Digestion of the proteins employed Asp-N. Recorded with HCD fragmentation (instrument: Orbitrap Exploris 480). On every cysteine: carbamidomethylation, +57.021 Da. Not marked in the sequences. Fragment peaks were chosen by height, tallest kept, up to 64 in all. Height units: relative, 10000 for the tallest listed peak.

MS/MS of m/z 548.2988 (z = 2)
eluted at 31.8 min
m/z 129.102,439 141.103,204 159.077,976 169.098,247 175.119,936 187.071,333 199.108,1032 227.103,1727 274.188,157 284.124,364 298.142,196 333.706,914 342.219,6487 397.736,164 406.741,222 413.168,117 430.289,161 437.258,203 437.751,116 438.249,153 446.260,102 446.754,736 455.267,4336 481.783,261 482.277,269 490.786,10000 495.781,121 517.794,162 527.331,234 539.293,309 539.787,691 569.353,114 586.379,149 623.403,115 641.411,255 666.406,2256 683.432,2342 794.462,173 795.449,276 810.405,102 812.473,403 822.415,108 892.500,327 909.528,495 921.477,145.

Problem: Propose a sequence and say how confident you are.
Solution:
1. DAPEPGVRVR (99%)

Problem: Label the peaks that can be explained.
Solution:
mz,ion
175.119,y(1)+ +R
274.188,y(2)+ +V
430.289,y(3)+ +R
586.379,y(5)+ +GV
683.432,y(6)+ +P
342.219,y(6)++
812.473,y(7)+ +E
406.741,y(7)++
909.528,y(8)+ +P
455.267,y(8)++
490.786,y(9)++ +A
187.071,b(2)+ +DA
284.124,b(3)+ +P
413.168,b(4)+ +E
822.415,b(8)+
921.477,b(9)+ +V
569.353,y(5)-NH3+
666.406,y(6)-NH3+
333.706,y(6)-NH3++
794.462,y(7)-H2O+
795.449,y(7)-NH3+
397.736,y(7)-H2O++
892.500,y(8)-NH3+
446.260,y(8)-H2O++
446.754,y(8)-NH3++
481.783,y(9)-H2O++
482.277,y(9)-NH3++
159.077,a(2)+
539.293,parent-H2O++
539.787,parent-NH3++
141.103,int(AP-CO)
169.098,int(AP)
199.108,int(PE-CO)
227.103,int(PE)
298.142,int(APE)